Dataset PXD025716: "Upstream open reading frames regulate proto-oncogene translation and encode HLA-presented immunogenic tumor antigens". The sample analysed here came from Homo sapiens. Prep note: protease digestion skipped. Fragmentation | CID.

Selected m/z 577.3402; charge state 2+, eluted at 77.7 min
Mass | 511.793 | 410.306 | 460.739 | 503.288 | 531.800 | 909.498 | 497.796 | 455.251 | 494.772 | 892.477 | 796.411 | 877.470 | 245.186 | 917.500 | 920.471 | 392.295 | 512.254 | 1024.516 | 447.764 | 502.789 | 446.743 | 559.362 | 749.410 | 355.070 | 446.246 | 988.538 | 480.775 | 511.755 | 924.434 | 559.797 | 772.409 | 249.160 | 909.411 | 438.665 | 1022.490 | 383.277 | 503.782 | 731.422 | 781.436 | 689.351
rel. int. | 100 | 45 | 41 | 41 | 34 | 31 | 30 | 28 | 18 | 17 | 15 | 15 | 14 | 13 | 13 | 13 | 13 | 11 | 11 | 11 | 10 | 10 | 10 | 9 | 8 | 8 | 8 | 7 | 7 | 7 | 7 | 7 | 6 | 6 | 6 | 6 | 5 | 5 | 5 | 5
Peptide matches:
1. QRWPEVLLL	0.90
Elemental formula: C55H88N14O13
Precursor mass error: +0.3 ppm
Matched intensity: 36%
Bonds covered: 3 of 8
From protein: TPR and ankyrin repeat-containing protein 1 (TRANK1, O15050)
Location: 395-403
Protein's organism: Homo sapiens
Stretches of unproven order: Q1-V6
Peak identities: y2 245.186; b6 796.411; b7 909.498; b7^2 455.251; b8^2 511.793; b7-NH3 892.477; b7-H2O^2 446.246; b8-H2O^2 502.789; int. WPEV 512.254